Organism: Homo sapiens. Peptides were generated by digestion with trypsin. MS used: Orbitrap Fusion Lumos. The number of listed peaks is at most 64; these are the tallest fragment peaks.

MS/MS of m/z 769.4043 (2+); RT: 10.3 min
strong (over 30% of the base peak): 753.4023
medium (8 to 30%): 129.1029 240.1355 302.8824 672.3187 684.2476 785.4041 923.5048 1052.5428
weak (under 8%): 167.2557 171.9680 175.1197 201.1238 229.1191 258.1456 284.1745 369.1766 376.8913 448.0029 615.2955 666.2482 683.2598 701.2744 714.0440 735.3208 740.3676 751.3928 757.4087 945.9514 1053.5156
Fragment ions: y1+ +R at 175.1197; y6+ at 753.4023; y8+ +GI at 923.5048; y9+ +E at 1052.5428; b2+ +VE at 229.1191; b5+ +EKE at 615.2955; b6+ +G at 672.3187; b7+ +I at 785.4041; a2+ at 201.1238; a7+ at 757.4087; int(EK-H2O) at 240.1355; int(EK) at 258.1456
Peptide: VEEKEGIPPQQQR - 99%
Modified residues: none; Chemical formula: C65H108N20O23; Explained intensity: 63%; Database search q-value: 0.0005; Source protein: Ubiquitin-like protein NEDD8 (NEDD8, Q15843); Organism: Homo sapiens; Measured neutral mass: 1536.794 Da; Stretches of unproven order: V1-E2, E3-K4, P8-Q12